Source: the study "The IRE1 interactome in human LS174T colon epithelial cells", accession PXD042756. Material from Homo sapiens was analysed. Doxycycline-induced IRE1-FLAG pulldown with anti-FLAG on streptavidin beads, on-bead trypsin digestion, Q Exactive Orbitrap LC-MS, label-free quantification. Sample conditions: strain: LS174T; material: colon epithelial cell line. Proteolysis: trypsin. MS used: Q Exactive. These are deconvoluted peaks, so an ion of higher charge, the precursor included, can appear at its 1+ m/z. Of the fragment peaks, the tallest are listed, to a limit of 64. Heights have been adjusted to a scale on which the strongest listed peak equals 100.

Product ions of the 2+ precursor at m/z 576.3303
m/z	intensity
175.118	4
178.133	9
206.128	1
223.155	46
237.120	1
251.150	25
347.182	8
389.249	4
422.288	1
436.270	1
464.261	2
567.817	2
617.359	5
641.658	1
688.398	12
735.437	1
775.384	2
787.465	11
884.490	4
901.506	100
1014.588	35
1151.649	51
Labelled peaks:
175.12 y1
389.25 y3
617.36 y5
688.40 y6
787.47 y7
901.51 y8
1014.59 y9
251.15 b2
464.26 b4
347.18 b3-H2O
223.16 a2
567.82 prec-NH3^2
1151.65 prec
Proposed peptide: HINVAVETLR - high
Calculated monoisotopic mass: 1150.6459 Da
Precursor mass error: +0.2 ppm
Protein match: Serine/threonine-protein kinase/endoribonuclease IRE1 (ERN1, O75460)
Position in protein: 242-251
Protein's organism: Homo sapiens
Observed mass: 1150.646 Da
Order taken from the database: V6-E7, T8-L9